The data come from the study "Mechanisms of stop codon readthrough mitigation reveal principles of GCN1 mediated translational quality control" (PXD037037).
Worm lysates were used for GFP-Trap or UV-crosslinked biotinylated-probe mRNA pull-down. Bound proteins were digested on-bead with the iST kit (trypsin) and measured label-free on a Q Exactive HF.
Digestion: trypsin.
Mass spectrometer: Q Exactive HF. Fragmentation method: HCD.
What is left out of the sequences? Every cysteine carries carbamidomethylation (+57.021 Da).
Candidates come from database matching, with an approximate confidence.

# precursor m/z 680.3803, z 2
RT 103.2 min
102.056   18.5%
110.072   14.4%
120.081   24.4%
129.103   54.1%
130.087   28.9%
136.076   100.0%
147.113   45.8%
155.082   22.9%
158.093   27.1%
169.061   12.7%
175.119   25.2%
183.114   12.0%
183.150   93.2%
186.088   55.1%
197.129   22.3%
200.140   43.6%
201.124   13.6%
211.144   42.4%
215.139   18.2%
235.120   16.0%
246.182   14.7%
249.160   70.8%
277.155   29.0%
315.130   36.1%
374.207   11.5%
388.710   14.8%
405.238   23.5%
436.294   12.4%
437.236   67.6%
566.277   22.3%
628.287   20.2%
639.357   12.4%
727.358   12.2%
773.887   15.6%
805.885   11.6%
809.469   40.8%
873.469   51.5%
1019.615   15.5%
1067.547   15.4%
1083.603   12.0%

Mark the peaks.
y1 +K = 147.113, y2 +V = 246.182, y5 +M[Oxidation]FV = 639.357, y6++ +H = 388.710, y7 +P = 873.469, y7++ = 437.236, y9 +PL = 1083.603, b2 +IY = 277.155, b3 +P = 374.207, y1-H2O = 129.103, y1-NH3 = 130.087, y7-CH4SO = 809.469, y7-CH4SO++ = 405.238, a2 = 249.160, int. PL-CO = 183.150, int. PL = 211.144, int. PH = 235.120, int. PHM[Oxidation]FV = 628.287, int. PHM[Oxidation]FVV = 727.358, imm(H) = 110.072, imm(F) = 120.081, imm(Y) = 136.076

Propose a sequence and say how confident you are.
IYPLPHM[Oxidation]FVVK
Probability: 99%
Competing matches: none in contention

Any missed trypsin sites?
Missed sites: 0.